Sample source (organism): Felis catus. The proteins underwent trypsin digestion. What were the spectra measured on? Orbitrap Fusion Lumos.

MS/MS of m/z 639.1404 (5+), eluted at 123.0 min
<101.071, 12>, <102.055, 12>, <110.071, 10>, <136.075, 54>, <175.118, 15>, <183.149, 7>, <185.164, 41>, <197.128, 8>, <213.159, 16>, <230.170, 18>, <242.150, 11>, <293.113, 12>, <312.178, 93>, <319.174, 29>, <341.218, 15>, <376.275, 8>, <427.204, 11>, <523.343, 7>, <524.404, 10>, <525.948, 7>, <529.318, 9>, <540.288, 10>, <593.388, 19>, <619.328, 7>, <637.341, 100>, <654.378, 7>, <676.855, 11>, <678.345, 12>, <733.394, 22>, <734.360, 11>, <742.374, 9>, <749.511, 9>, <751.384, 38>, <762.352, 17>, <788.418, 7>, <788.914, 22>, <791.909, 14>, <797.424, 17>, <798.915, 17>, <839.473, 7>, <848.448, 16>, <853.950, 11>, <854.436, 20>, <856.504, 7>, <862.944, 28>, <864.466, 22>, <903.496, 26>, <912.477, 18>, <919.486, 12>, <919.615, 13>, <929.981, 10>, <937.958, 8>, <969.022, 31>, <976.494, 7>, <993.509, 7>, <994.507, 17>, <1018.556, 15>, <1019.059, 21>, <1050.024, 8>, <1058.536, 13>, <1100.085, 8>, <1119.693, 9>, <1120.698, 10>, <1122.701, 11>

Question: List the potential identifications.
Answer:
1. VLQIQK[TMT6plex]EGAIHTEEMVYELNPLDHR, 99%

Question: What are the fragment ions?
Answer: 101.071 is imm(Q), 102.055 is imm(E), 110.071 is imm(H), 136.075 is imm(Y), 175.118 is y1, 185.164 is a2, 213.159 is b2, 230.170 is intact tag, 242.150 is LQ internal, 293.113 is YE internal, 312.178 is y2, 319.174 is y5²⁺, 341.218 is b3, 427.204 is y3, 540.288 is y4, 619.328 is y5-H2O, 637.341 is y5, 734.360 is y6-NH3, 751.384 is y6, 864.466 is y7, 903.496 is b14²⁺, 969.022 is b15²⁺, 993.509 is y8, 1018.556 is b16²⁺, 1019.059 is b16²⁺ iso1, 1100.085 is b17²⁺

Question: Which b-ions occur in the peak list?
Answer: b2, b3, b14, b15, b16 and b17.

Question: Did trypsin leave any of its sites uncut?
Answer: Yes: after K6 (1 in all).

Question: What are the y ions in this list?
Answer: y1, y2, y3, y4, y5, y6, y7 and y8.